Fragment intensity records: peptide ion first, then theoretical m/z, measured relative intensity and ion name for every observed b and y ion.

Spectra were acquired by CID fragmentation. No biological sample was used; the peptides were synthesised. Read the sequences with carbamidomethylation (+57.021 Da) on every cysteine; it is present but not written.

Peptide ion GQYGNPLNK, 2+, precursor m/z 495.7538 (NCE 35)
147.1128, 2 "y1"
186.0873, 35 "b2"
236.1499, 1 "y4^2"
261.1557, 9 "y2"
293.1714, 1 "y5^2"
349.1506, 22 "b3"
374.2398, 1 "y3"
403.2138, 11 "y7^2"
406.1721, 3 "b4"
467.2431, 4 "y8^2"
471.2926, 24 "y4"
520.2150, 10 "b5"
585.3355, 6 "y5"
617.2678, 1 "b6"
642.3569, 53 "y6"
730.3519, 7 "b7"
805.4203, 100 "y7"
844.3948, 7 "b8"

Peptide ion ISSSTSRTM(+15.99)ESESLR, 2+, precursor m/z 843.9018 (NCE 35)
288.1554, 4 "b3"
288.2030, 4 "y2"
375.1874, 57 "b4"
375.2350, 57 "y3"
434.1975, 1 "y7^2"
476.2351, 1 "b5"
484.2293, 2 "b9^2"
504.2776, 7 "y4"
562.7719, 2 "y9^2"
563.2672, 66 "b6"
591.3097, 100 "y5"
592.2666, 24 "b11^2"
606.2879, 7 "y10^2"
656.7879, 3 "b12^2"
656.8117, 3 "y11^2"
700.3039, 5 "b13^2"
700.3278, 5 "y12^2"
719.3682, 23 "b7"
720.3522, 18 "y6"
743.8438, 3 "y13^2"
756.8459, 7 "b14^2"
787.3597, 15 "y14^2"
820.4159, 25 "b8"
867.3876, 7 "y7"
967.4513, 5 "b9"
968.4354, 26 "y8"
1096.4939, 55 "b10"
1183.5260, 5 "b11"
1211.5685, 1 "y10"
1312.5685, 41 "b12"
1312.6162, 41 "y11"
1399.6006, 7 "b13"
1399.6482, 7 "y12"
1512.6846, 19 "b14"

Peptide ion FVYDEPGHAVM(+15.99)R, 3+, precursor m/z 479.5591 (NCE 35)
175.1190, 1 "y1"
211.1150, 1 "y3^2"
246.6336, 1 "y4^2"
247.1441, 8 "b2"
315.1630, 1 "y5^2"
322.1544, 1 "y2"
343.6738, 1 "y6^2"
392.2001, 3 "y7^2"
410.2074, 1 "b3"
421.2228, 1 "y3"
456.7214, 3 "y8^2"
473.2087, 1 "b8^2"
492.2599, 1 "y4"
514.2349, 6 "y9^2"
525.2344, 1 "b4"
558.2615, 1 "b10^2"
595.7666, 100 "y10^2"
629.3188, 1 "y5"
631.7792, 1 "b11^2"
645.3008, 2 "y11^2"
654.2770, 1 "b5"
686.3403, 1 "y6"
751.3297, 1 "b6"
783.3930, 1 "y7"
808.3512, 1 "b7"
912.4356, 1 "y8"
1016.4472, 1 "b9"

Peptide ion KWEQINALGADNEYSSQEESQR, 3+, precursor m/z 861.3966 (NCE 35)
260.1297, 2 "y4^2"
303.1775, 13 "y2"
315.1815, 2 "b2"
324.6510, 3 "y5^2"
343.1870, 3 "b5^2"
390.2096, 45 "y3"
400.2085, 3 "b6^2"
432.1963, 8 "y7^2"
435.7271, 5 "b7^2"
444.2242, 5 "b3"
475.7123, 9 "y8^2"
492.2691, 5 "b8^2"
519.2521, 38 "y4"
556.2984, 10 "b10^2"
557.2440, 21 "y9^2"
572.2827, 10 "b4"
648.2947, 64 "y5"
670.8333, 9 "b12^2"
678.7867, 13 "y11^2"
685.3668, 32 "b5"
735.3546, 77 "b13^2"
736.3002, 34 "y12^2"
776.3533, 40 "y6"
799.4097, 35 "b6"
800.3295, 61 "y14^2"
816.8863, 68 "b14^2"
863.3854, 3 "y7"
870.4468, 26 "b7"
892.3901, 17 "y16^2"
903.9183, 23 "b16^2"
949.4116, 22 "y17^2"
950.4174, 84 "y8"
967.9476, 28 "b17^2"
983.5309, 44 "b8"
1005.9536, 17 "y18^2"
1032.4689, 49 "b18^2"
1040.5524, 25 "b9"
1069.9829, 9 "y19^2"
1096.9902, 100 "b19^2"
1111.5895, 23 "b10"
1113.4807, 48 "y9"
1134.5042, 14 "y20^2"
1140.5062, 35 "b20^2"
1204.5355, 40 "b21^2"
1226.6165, 29 "b11"
1227.5438, 27 "y21^2"
1242.5233, 11 "y10"
1340.6593, 5 "b12"
1356.5663, 5 "y11"
1469.7019, 11 "b13"
1471.5931, 8 "y12"
1542.6302, 2 "y13"
1599.6517, 2 "y14"
1632.7653, 3 "b14"
1806.8293, 1 "b16"

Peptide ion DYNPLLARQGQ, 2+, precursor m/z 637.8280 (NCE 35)
204.0979, 2 "y2"
279.0975, 11 "b2"
280.1510, 1 "y5^2"
332.1565, 7 "y3"
336.6930, 1 "y6^2"
393.1405, 16 "b3"
393.2350, 16 "y7^2"
441.7614, 23 "y8^2"
472.2534, 1 "b8^2"
488.2576, 52 "y4"
490.1932, 11 "b4"
498.7829, 39 "y9^2"
536.2827, 2 "b9^2"
559.2947, 91 "y5"
564.7935, 3 "b10^2"
580.3146, 4 "y10^2"
603.2773, 14 "b5"
672.3787, 36 "y6"
716.3614, 48 "b6"
785.4628, 6 "y7"
787.3985, 26 "b7"
882.5156, 100 "y8"
943.4996, 24 "b8"
996.5585, 12 "y9"
1071.5582, 14 "b9"
1128.5796, 11 "b10"

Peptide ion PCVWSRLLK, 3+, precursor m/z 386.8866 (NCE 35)
147.1128, 13 "y1"
187.1441, 3 "y3^2"
258.0907, 26 "b2"
260.1969, 6 "y2"
265.1947, 1 "y4^2"
308.7107, 10 "y5^2"
357.1591, 10 "b3"
373.2809, 5 "y3"
393.6894, 16 "b6^2"
401.7503, 11 "y6^2"
450.2314, 44 "b7^2"
451.2845, 65 "y7^2"
506.7735, 24 "b8^2"
529.3820, 4 "y4"
531.2999, 100 "y8^2"
543.2384, 2 "b4"
616.4141, 9 "y5"
630.2704, 1 "b5"
786.3716, 2 "b6"
802.4934, 12 "y6"
899.4556, 5 "b7"
901.5618, 1 "y7"

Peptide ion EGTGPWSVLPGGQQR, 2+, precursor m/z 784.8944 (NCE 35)
288.1190, 1 "b3"
303.1775, 1 "y2"
345.1405, 1 "b4"
378.2116, 1 "y7^2"
431.2361, 1 "y3"
442.1932, 1 "b5"
471.2618, 1 "y9^2"
488.2576, 1 "y4"
545.2791, 3 "y5"
564.3015, 1 "y10^2"
612.8278, 3 "y11^2"
628.2725, 2 "b6"
641.3386, 2 "y12^2"
642.3318, 100 "y6"
691.8624, 1 "y13^2"
715.3046, 1 "b7"
720.3731, 1 "y14^2"
755.4158, 36 "y7"
814.3730, 2 "b8"
854.4843, 9 "y8"
927.4570, 13 "b9"
941.5163, 12 "y9"
1024.5098, 1 "b10"
1081.5312, 1 "b11"
1127.5956, 1 "y10"
1138.5527, 1 "b12"
1224.6484, 1 "y11"
1266.6113, 1 "b13"
1281.6698, 1 "y12"
1382.7175, 1 "y13"
1394.6699, 1 "b14"
1439.7390, 1 "y14"